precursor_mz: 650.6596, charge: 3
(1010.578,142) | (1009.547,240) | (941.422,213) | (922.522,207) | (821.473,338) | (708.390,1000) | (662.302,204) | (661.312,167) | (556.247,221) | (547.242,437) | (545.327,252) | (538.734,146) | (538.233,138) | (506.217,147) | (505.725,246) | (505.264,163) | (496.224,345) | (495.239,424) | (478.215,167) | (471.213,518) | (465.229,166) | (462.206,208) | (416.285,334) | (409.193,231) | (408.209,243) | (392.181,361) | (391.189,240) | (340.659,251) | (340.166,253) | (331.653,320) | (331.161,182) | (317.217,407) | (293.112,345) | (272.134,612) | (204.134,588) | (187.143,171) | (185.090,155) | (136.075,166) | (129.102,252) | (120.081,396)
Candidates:
- RN(+0.98)HSPSFNSTIYEVIGK: 70%
- RNHSPSFN(+0.98)STIYEVIGK: 25%
Protein: Natural killer cell receptor 2B4 (CD244, Q9BZW8); Taxon: Homo sapiens; Precursor neutral mass: 1948.957 Da
Fragment ions for the leading candidate: 204.134: y2, 317.217: y3, 416.285: y4, 545.327: y5, 708.390: y6, 821.473: y7, 922.522: y8, 1009.547: y9, 272.134: b2, 409.193: b3, 496.224: b4, 340.659: b6²⁺, 941.422: b8, 471.213: b8²⁺, 129.102: y1-H2O, 478.215: b4-H2O, 662.302: b6-H2O, 331.653: b6-H2O²⁺, 462.206: b8-H2O²⁺, 505.725: b9-H2O²⁺, 506.217: b9-NH3²⁺, 556.247: b10-H2O²⁺, 185.090: int(SP), 293.112: int(YE), 392.181: int(YEV), 505.264: int(IYEV), 120.081: imm F, 136.075: imm Y

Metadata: The analysed material came from Homo sapiens. Digestion protease: trypsin. These are HCD spectra.